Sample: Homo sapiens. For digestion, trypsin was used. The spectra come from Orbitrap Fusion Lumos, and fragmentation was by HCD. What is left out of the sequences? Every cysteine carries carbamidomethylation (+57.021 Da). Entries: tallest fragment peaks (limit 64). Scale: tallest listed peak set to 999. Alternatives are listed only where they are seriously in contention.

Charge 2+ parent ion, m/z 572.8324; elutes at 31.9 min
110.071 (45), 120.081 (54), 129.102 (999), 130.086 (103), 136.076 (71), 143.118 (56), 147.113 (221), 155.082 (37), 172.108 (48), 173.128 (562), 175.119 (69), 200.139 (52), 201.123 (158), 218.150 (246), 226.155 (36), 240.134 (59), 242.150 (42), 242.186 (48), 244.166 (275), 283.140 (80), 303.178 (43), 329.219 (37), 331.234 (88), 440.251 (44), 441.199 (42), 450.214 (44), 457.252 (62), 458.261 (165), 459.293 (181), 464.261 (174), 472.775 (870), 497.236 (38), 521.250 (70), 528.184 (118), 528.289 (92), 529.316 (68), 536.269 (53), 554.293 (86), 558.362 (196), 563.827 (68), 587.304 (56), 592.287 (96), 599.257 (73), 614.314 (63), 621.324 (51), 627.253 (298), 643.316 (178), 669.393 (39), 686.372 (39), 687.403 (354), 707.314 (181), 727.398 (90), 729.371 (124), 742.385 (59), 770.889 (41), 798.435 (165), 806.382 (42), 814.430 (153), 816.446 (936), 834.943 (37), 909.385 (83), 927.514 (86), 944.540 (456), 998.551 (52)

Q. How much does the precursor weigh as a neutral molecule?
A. 1143.650 Da = 2 × (m/z − 1.00728).

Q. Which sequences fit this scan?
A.
- SLKEEVGALAK: 99%

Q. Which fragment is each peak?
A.
129.102 → y1-H2O
816.446 → y8
472.775 → y9 2+
173.128 → a2
944.540 → y9
687.403 → y7
218.150 → y2
147.113 → y1
558.362 → y6
459.293 → y5
464.261 → b9 2+
798.435 → y8-H2O
458.261 → b4
201.123 → b2
814.430 → b8
130.086 → y1-NH3
331.234 → y3
927.514 → b9
529.316 → y10 2+
563.827 → precursor-H2O 2+
587.304 → b5
998.551 → b10
200.139 → y2-H2O
242.186 → LK internal
440.251 → b4-H2O
242.150 → GAL internal
686.372 → b6
669.393 → y7-H2O
329.219 → b3